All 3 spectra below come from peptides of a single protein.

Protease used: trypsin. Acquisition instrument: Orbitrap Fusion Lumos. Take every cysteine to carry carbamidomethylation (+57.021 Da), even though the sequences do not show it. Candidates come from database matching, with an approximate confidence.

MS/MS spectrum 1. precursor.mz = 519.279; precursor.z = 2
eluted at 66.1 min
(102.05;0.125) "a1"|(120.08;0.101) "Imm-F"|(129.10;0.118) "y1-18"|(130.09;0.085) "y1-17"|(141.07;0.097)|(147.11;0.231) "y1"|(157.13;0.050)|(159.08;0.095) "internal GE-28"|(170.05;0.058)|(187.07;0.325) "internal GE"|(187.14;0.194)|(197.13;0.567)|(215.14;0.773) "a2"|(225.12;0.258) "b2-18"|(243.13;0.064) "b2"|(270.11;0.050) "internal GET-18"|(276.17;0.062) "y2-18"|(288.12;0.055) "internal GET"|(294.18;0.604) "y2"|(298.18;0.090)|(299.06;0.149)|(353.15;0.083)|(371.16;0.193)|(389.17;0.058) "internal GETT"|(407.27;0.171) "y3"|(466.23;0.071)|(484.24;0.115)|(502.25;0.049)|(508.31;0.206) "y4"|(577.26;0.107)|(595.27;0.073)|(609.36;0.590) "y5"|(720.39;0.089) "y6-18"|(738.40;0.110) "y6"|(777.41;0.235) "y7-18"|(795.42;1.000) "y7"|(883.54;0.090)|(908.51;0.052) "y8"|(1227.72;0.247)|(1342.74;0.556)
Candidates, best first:
#1 ELGETTIFK (confident, 99%)

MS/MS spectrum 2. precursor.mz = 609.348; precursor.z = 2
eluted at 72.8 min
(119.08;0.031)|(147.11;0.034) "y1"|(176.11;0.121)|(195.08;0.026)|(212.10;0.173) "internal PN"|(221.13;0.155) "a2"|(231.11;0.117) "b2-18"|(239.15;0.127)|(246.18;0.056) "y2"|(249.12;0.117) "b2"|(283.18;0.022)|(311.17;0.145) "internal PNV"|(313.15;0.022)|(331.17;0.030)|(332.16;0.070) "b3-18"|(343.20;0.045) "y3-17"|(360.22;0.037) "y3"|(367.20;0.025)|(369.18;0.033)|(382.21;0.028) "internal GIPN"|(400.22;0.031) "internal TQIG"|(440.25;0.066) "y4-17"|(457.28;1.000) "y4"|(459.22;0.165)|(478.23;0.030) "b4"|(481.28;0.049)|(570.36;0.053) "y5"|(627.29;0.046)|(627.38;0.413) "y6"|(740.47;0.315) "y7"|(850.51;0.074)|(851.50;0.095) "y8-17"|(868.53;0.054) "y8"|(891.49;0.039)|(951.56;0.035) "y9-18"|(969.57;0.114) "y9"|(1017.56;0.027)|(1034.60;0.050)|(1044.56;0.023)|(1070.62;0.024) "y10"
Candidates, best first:
#1 FTTQIGIPNVK (confident, 99%)

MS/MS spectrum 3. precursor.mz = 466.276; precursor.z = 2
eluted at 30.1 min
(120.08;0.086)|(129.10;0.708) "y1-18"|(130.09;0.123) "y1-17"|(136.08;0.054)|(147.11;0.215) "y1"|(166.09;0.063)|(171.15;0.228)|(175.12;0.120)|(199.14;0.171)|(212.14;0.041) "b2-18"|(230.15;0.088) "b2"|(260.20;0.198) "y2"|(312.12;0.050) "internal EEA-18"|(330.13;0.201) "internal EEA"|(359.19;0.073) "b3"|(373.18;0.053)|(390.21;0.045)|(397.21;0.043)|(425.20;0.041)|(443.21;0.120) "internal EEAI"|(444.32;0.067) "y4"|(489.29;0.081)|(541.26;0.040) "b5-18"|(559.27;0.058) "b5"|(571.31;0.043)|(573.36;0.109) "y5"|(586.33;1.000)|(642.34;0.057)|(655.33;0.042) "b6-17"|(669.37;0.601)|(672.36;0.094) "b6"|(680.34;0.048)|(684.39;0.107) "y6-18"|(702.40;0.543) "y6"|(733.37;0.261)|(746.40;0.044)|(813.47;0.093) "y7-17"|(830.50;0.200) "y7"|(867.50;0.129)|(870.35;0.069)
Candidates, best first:
#1 TKEEAILK (confident, 99%)

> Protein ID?
Peptidase M13 N-terminal domain-containing protein (g.14296, A0A1B6FVN9, Cuerna arida).

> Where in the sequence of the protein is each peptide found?
ELGETTIFK (252-260), FTTQIGIPNVK (365-375), TKEEAILK (435-442).

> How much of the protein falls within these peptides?
Coverage by residue: 28 of 729 (4%).